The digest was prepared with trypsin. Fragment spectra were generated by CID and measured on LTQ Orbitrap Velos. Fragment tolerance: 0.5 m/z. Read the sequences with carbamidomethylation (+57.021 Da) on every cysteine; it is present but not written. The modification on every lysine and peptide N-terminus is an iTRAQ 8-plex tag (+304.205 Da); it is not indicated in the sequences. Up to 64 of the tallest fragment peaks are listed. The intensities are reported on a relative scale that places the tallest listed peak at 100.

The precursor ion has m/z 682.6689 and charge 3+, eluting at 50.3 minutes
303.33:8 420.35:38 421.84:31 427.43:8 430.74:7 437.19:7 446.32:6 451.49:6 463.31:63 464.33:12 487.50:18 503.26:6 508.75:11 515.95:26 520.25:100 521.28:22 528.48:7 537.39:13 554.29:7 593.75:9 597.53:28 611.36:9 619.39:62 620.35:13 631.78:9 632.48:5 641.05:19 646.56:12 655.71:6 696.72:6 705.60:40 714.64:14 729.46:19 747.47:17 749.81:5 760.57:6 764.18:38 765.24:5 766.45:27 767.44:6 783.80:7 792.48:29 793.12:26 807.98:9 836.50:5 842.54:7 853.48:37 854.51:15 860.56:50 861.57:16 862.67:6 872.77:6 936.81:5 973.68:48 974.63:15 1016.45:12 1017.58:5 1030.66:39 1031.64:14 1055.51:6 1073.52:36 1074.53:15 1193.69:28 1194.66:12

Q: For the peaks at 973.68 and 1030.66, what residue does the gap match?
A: The peaks are 56.98 apart, matching glycine (G) with residue mass 57.02.

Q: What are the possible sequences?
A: {"DPETLLGYSM[Oxidation]VGCQR": "almost certain"}

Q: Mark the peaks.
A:
mz,ion
303.33,y2
420.35,b1
427.43,y7(2+)
446.32,y3-NH3
463.31,y3
464.33,y3 isotope
487.50,b6(2+)
503.26,y4-NH3
508.75,y8(2+)
515.95,b7(2+)
520.25,y4
521.28,y4 isotope
528.48,y9-H2O(2+)
537.39,y9(2+)
593.75,y10(2+)
597.53,b8(2+)
619.39,y5
620.35,y5 isotope
641.05,b9(2+)
646.56,b3
705.60,b10-H2O(2+)
714.64,b10(2+)
729.46,b4-H2O
747.47,b4
764.18,b11(2+)
766.45,y6
767.44,y6 isotope
792.48,b12(2+)
836.50,y7-NH3
842.54,b5-H2O
853.48,y7
854.51,y7 isotope
860.56,b5
861.57,b5 isotope
973.68,b6
974.63,b6 isotope
1016.45,y8
1017.58,y8 isotope
1030.66,b7
1031.64,b7 isotope
1055.51,y9-H2O
1073.52,y9
1074.53,y9 isotope
1193.69,b8
1194.66,b8 isotope

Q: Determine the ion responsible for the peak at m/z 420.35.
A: The peak at m/z 420.35 is the ion b1, which here means the first residue (D), charge 1+.

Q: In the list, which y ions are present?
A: y2, y3, y4, y5, y6, y7, y8, y9 and y10.

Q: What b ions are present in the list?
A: b1, b3, b4, b5, b6, b7, b8, b9, b10, b11 and b12.